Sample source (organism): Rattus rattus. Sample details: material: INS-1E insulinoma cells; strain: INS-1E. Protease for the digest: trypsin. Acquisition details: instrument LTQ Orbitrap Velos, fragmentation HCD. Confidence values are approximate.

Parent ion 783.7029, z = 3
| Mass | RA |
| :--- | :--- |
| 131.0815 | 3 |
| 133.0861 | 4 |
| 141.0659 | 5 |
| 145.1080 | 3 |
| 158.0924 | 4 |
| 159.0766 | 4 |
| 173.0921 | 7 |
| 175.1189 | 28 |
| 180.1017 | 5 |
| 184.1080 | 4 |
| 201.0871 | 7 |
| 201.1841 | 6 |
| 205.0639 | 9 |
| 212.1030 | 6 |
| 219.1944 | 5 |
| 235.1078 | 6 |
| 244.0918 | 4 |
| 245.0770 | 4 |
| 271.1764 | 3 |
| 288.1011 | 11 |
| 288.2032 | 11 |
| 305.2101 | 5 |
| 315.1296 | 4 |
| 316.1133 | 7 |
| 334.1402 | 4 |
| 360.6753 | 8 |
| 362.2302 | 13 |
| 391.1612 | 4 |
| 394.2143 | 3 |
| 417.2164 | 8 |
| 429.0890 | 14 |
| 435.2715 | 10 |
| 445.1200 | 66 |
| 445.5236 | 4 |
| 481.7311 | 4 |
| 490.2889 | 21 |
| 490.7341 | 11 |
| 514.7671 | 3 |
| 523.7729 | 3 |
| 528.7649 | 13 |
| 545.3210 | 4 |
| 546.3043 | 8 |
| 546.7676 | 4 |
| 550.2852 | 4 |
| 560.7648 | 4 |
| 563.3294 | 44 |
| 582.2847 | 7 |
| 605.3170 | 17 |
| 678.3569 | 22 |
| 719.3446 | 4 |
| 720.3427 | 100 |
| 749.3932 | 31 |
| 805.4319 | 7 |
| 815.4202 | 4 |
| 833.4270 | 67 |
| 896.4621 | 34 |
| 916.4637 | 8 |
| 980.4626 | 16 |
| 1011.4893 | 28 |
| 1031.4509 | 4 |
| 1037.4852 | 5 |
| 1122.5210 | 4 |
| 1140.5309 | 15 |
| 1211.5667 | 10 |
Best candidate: [+304.2054]-GQN[+0.9840]DLM[+15.9949]GTAEDFADQFLR
Confidence in the match: secure, 98%
Mods: an iTRAQ 8-plex tag on the N-terminus, deamidation on N3 and oxidation on M6 | Elemental formula: C93[13C]7H153N26[15N]O36S | Precursor error: -1.2 ppm | Bond coverage: 17 of 17 | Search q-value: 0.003 | Protein match: Surfeit locus protein 1 (Surf4, A0A8L2UMZ7) | Position in protein: 5-22 | Measured neutral mass: 2348.087 Da | Order not shown by the fragments: none
Peak annotations: 175.1189 (y1) | 288.2032 (y2) | 435.2715 (y3) | 563.3294 (y4) | 678.3569 (y5) | 749.3932 (y6) | 896.4621 (y7) | 1011.4893 (y8) | 1140.5309 (y9) | 1211.5667 (y10) | 362.2302 (b1) | 490.2889 (b2) | 605.3170 (b3) | 720.3427 (b4) | 833.4270 (b5) | 980.4626 (b6) | 1037.4852 (b7) | 158.0924 (y1-17) | 271.1764 (y2-17) | 545.3210 (y4-18) | 546.3043 (y4-17) | 1122.5210 (y9-18) | 815.4202 (b5-18) | 916.4637 (b6-64) | 805.4319 (a5) | 131.0815 (internal GT-28) | 141.0659 (internal GT-18) | 159.0766 (internal GT) | 173.0921 (internal TA) | 201.0871 (internal AE) | 205.0639 (internal M[+15.9949]G) | 244.0918 (internal QN[+0.9840]) | 245.0770 (internal ED) | 315.1296 (internal ADQ) | 316.1133 (internal AED) | 334.1402 (internal DFA) | 391.1612 (internal DQF) | 305.2101 (tag ion)